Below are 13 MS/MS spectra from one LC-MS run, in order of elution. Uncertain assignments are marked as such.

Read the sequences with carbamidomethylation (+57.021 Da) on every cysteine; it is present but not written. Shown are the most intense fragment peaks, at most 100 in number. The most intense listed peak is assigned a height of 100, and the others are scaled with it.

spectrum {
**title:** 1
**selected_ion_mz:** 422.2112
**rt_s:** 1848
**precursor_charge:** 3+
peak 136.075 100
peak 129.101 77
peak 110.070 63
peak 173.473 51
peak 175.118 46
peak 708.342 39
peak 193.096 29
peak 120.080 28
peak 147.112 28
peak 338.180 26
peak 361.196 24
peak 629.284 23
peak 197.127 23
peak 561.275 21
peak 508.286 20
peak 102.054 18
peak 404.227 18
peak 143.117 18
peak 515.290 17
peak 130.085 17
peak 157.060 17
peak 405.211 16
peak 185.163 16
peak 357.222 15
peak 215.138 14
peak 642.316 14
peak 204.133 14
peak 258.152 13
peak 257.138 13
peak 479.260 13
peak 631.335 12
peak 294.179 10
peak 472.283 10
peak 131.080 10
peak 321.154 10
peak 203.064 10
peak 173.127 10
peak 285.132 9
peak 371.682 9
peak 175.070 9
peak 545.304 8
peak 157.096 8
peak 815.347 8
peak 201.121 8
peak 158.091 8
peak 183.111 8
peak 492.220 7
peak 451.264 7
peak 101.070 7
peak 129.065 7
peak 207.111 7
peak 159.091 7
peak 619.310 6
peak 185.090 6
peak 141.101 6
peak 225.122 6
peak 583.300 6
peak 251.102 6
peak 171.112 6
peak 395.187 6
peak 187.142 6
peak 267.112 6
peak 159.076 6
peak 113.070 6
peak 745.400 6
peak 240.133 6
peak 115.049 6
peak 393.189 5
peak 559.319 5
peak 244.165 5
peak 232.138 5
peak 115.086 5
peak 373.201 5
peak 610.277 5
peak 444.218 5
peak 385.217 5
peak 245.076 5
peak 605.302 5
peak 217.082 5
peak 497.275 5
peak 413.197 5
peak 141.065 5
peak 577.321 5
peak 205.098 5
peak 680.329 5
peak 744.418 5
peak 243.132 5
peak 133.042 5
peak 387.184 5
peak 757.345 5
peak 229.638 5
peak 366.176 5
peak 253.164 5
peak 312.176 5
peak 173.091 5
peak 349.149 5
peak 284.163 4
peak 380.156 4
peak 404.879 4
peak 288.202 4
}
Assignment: no peptide assigned

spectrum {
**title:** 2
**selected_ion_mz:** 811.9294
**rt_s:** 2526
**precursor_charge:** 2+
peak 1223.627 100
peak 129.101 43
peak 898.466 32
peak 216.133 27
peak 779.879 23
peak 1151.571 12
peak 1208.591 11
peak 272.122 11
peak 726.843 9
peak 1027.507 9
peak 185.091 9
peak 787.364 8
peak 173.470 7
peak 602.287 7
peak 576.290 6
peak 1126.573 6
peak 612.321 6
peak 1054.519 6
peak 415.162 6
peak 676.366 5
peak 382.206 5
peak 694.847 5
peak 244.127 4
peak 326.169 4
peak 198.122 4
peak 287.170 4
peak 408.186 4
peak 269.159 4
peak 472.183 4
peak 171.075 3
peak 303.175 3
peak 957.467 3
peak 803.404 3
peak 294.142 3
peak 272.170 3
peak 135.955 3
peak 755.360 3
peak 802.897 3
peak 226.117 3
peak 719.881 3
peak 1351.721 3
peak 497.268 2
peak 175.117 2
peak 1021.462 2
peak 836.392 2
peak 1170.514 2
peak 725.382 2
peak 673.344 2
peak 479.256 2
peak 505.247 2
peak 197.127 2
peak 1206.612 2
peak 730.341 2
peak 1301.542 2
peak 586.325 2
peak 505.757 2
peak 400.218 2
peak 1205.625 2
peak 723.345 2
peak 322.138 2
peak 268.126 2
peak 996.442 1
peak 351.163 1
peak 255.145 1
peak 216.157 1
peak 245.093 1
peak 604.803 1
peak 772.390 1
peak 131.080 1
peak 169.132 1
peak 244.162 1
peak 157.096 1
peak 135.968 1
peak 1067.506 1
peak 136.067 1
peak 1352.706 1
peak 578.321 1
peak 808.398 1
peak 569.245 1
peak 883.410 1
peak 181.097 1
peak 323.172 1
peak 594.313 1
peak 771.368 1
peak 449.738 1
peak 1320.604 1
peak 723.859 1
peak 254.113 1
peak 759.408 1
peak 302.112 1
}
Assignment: SPSKPEYPYRKSAL (70%); something else (30%)
Fragment assignments: a2 (157.096) | b2 (185.091) | a3 (244.127) | b3-H2O (254.113) | int. KSA-H2O (269.159) | b3 (272.122) | int. KSA (287.170) | b4-H2O (382.206) | b4 (400.218) | b5-H2O (479.256) | b5 (497.268) | y10++ (612.321) | y11++ (676.366) | y12++ (719.881) | y13-H2O++ (759.408) | b7-H2O (771.368) | precursor-NH3++ (803.404) | y9 (1126.573) | y10-H2O (1205.625) | y10-NH3 (1206.612) | y10 (1223.627) | y11 (1351.721)

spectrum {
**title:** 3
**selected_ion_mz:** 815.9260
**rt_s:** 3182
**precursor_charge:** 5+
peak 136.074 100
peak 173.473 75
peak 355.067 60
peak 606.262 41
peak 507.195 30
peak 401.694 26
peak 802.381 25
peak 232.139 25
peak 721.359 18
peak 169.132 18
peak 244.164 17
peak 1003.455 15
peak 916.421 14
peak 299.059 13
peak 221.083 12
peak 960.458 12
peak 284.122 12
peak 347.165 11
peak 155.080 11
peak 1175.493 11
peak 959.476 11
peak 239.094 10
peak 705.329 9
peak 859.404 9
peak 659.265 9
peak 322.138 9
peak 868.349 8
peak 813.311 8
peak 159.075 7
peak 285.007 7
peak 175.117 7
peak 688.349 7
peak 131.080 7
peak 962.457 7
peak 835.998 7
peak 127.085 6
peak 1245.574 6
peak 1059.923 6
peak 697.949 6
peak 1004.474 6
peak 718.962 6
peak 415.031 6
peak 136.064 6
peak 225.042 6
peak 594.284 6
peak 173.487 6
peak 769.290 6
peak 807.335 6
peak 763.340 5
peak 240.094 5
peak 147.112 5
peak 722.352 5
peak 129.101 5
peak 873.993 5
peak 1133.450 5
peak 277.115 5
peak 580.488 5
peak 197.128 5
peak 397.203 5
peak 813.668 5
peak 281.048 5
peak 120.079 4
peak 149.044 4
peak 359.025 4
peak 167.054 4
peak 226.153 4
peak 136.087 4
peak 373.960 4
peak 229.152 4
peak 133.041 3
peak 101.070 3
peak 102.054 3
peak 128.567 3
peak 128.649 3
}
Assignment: no reliable match

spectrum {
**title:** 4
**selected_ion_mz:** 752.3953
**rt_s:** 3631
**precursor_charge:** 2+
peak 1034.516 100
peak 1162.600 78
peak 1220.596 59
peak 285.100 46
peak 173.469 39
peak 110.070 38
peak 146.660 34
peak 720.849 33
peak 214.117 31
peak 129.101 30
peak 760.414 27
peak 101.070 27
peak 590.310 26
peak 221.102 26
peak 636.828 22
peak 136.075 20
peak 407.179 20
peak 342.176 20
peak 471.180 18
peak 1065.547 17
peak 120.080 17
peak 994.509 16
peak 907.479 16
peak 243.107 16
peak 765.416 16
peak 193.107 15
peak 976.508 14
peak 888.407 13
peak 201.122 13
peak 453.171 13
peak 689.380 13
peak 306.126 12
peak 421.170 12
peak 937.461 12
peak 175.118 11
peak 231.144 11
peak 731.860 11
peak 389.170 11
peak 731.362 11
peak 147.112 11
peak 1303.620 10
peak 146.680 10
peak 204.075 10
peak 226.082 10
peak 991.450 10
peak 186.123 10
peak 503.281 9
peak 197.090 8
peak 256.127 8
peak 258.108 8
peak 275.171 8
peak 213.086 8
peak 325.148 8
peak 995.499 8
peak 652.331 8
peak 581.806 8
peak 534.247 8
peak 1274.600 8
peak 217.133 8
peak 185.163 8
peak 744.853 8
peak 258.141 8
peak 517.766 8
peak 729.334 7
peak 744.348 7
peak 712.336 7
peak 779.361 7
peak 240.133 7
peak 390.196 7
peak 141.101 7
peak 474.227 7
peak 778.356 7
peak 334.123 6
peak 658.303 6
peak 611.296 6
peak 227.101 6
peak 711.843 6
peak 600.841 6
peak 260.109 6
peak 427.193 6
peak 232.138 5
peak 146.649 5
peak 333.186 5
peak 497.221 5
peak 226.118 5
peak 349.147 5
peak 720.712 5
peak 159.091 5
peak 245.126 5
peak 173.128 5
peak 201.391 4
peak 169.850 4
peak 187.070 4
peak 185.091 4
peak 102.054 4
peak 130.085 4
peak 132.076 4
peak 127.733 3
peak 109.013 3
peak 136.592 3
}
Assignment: none found

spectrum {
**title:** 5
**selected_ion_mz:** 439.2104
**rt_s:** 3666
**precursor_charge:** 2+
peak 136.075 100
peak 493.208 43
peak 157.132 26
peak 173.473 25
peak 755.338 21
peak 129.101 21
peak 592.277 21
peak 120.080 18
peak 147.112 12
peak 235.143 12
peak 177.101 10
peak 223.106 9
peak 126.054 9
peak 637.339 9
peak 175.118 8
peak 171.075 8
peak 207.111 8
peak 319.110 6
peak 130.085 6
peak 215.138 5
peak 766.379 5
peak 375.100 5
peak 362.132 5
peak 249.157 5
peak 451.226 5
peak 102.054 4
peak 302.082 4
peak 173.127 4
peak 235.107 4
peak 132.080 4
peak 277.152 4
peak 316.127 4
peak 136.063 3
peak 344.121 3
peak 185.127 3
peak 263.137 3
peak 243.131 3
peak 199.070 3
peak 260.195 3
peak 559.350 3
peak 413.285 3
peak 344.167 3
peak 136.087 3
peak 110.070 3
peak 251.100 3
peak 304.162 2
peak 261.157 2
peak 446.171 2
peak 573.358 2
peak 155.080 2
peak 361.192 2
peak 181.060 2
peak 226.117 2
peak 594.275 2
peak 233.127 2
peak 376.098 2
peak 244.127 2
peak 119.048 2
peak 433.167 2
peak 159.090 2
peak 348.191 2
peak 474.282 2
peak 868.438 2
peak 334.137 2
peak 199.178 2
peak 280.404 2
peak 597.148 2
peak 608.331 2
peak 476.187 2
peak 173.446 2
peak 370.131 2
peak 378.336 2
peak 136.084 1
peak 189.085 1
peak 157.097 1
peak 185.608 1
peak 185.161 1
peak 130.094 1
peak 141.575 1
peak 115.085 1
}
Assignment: no confident match

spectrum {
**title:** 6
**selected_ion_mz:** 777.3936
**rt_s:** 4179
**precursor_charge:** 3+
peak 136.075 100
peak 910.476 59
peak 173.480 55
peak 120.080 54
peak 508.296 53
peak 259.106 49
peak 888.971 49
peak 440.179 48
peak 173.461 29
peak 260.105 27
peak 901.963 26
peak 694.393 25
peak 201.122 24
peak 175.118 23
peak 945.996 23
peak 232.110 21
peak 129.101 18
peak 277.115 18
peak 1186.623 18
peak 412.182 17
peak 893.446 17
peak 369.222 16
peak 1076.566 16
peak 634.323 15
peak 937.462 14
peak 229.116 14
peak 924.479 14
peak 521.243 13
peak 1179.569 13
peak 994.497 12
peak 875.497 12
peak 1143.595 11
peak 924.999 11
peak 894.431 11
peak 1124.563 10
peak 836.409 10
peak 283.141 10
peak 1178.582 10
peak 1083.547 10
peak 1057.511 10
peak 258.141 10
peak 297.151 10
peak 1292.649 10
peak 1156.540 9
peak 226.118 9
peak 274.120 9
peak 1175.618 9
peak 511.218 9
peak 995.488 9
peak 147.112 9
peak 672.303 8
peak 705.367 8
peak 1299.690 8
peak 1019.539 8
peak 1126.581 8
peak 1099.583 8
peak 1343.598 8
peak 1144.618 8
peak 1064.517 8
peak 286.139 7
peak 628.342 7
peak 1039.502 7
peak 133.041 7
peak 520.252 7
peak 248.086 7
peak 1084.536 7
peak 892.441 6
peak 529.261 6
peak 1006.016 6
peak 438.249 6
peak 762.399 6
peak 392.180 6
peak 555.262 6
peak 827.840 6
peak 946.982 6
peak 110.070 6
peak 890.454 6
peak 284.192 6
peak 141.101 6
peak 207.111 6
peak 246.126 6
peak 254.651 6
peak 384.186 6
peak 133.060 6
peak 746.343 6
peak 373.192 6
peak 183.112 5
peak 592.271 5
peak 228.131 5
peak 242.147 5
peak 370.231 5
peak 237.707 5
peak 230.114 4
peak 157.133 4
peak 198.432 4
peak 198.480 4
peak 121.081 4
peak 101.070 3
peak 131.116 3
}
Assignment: no confident match

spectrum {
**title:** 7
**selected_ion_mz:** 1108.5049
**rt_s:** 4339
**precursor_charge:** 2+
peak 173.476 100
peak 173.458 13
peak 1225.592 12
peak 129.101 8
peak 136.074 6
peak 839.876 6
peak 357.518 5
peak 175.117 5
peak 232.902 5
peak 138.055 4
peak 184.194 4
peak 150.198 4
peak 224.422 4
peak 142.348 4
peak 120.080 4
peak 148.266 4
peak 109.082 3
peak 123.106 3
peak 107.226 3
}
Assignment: not identified

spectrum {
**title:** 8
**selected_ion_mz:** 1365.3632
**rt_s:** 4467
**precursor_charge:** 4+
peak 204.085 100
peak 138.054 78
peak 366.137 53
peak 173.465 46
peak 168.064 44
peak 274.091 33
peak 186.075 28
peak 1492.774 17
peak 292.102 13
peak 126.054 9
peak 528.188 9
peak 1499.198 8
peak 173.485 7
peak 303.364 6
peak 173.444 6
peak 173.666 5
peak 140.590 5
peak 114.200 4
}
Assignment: unknown

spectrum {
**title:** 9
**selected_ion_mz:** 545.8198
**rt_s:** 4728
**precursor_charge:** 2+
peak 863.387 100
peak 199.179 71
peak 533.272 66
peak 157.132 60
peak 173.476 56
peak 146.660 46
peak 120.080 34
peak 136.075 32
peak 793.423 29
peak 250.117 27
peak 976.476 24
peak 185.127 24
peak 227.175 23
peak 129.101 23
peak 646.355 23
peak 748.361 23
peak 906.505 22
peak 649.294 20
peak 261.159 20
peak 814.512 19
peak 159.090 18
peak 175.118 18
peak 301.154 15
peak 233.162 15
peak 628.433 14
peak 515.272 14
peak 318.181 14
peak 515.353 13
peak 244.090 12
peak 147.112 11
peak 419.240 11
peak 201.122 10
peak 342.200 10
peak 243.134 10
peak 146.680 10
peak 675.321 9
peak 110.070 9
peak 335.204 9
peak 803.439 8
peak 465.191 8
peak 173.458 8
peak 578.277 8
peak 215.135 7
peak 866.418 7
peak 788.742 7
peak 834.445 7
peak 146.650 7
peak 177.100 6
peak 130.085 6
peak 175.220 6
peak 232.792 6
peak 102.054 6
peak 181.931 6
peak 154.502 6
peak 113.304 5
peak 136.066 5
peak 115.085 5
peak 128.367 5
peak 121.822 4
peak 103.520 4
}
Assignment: AILFLPMSAK (90%)
Fragment assignments: imm(F) (120.080) | y1-H2O (129.101) | y1-NH3 (130.085) | y1 (147.112) | a2 (157.132) | b2 (185.127) | y2-NH3 (201.122) | y5 (533.272) | y6 (646.355) | y7 (793.423) | y8 (906.505)
Likely interfering peptide: LLDVDDLMR (2+), giving y1 (175.118) | b2 (227.175) | b3 (342.200) | y3 (419.240) | y5 (649.294) | y6 (748.361) | y7 (863.387) | y8 (976.476)

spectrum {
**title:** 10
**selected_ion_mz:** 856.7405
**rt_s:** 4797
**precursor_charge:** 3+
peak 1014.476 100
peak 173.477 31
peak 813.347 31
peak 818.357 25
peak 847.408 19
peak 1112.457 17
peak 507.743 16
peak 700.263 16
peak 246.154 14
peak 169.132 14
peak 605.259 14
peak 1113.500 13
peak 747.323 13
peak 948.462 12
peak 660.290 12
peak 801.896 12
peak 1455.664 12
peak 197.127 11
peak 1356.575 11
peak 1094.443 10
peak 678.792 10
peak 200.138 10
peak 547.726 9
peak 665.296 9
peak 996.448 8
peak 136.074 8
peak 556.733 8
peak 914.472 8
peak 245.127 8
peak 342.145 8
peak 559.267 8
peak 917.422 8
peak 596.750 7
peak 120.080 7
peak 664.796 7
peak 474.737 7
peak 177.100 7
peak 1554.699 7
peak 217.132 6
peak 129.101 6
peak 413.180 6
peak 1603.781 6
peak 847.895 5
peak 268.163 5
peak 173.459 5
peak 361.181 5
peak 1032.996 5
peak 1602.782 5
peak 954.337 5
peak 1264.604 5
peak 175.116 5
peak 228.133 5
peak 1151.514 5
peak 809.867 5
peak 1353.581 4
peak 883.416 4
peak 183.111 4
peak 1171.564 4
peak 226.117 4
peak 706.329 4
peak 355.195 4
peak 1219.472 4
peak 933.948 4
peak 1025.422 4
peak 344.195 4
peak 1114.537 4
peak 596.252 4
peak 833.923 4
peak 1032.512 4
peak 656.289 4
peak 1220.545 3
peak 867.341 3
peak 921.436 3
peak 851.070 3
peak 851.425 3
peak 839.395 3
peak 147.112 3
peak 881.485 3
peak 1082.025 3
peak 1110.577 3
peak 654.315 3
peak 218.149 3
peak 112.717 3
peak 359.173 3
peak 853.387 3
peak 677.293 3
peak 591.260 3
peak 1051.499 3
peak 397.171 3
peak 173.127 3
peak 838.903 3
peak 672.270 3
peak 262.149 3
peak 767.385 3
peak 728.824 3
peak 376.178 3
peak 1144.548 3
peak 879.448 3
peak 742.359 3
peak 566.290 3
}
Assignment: (-17.03)-QVM(+15.99)ALCTYPQLLDDSKFPEDAK (85%); something else (15%)
Fragment assignments: imm(F) (120.080) | y1-H2O (129.101) | imm(Y) (136.074) | y1 (147.112) | a2 (183.111) | y2-H2O (200.138) | y2 (218.149) | y5 (559.267) | y6 (706.329) | y14++ (801.896) | y15++ (883.416) | y16++ (933.948) | b17-H2O++ (996.448) | y10 (1151.514) | y21-NH3++ (1220.545) | y11 (1264.604) | y14 (1602.782) | y14 isotope (1603.781)

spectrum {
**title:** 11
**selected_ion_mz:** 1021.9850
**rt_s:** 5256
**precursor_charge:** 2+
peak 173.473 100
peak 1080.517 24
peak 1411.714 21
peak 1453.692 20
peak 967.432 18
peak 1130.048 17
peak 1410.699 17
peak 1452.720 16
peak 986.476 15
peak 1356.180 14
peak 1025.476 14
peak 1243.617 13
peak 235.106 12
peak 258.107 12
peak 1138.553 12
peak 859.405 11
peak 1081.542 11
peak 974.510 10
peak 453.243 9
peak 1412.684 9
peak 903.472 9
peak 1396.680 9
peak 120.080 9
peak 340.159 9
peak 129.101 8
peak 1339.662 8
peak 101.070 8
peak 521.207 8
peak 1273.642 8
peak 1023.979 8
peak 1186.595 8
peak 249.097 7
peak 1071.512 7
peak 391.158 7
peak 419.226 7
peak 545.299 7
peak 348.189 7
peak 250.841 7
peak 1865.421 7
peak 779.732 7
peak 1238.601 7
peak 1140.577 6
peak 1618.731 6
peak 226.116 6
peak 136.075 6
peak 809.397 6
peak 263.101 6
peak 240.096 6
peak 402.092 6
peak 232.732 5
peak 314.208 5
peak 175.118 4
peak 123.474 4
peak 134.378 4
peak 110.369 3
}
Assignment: DFQEAGGTVITDFEASDIK (90%)
Fragment assignments: imm(Q) (101.070) | imm(F) (120.080) | y1-H2O (129.101) | a2 (235.106) | b2 (263.101) | b3 (391.158) | y7 (809.397) | y9 (1025.476) | y10 (1138.553) | y14 (1452.720)

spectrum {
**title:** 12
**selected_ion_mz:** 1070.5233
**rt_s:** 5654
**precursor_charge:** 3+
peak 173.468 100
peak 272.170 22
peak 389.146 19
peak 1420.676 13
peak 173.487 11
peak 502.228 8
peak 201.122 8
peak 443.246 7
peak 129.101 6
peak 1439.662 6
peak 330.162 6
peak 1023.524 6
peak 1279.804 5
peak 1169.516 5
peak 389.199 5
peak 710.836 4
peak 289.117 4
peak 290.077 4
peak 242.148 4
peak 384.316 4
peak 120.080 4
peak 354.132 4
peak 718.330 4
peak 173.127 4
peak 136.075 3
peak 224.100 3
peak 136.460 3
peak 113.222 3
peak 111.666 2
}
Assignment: no reliable match

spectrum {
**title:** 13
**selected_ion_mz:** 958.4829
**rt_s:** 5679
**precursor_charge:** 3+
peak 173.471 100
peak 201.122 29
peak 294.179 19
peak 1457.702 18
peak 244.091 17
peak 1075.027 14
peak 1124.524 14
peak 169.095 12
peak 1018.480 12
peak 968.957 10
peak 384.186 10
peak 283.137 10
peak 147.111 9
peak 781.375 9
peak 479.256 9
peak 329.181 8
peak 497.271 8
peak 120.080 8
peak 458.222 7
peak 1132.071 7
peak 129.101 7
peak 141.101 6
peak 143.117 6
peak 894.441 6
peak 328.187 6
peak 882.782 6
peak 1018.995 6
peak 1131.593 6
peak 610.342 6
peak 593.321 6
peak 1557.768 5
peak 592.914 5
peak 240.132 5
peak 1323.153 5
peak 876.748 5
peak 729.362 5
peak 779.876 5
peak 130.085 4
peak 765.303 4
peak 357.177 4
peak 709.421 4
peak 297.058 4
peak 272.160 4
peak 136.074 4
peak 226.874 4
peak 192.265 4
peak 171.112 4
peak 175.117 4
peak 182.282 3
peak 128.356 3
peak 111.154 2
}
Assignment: DIPANTLLVDLQNNDITEIKEDDFK (90%)
Fragment assignments: imm(F) (120.080) | y1-H2O (129.101) | y1-NH3 (130.085) | y1 (147.111) | a2 (201.122) | int. PAN (283.137) | y2 (294.179) | int. NTL (329.181) | int. PANT (384.186) | int. PANTL (497.271) | y6 (781.375) | y7 (894.441) | y16++ (968.957) | y17++ (1018.480) | y18++ (1075.027) | y9 (1124.524) | y19++ (1131.593) | y23++ (1323.153)

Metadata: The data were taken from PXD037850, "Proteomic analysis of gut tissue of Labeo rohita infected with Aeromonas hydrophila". Organism: Labeo rohita. Sample conditions: material: intestine tissue; treatment: vehicle (PBS injection); time: 48 hours post infection. Protease: trypsin. MS2 spectra: HCD, acquired on Orbitrap Fusion.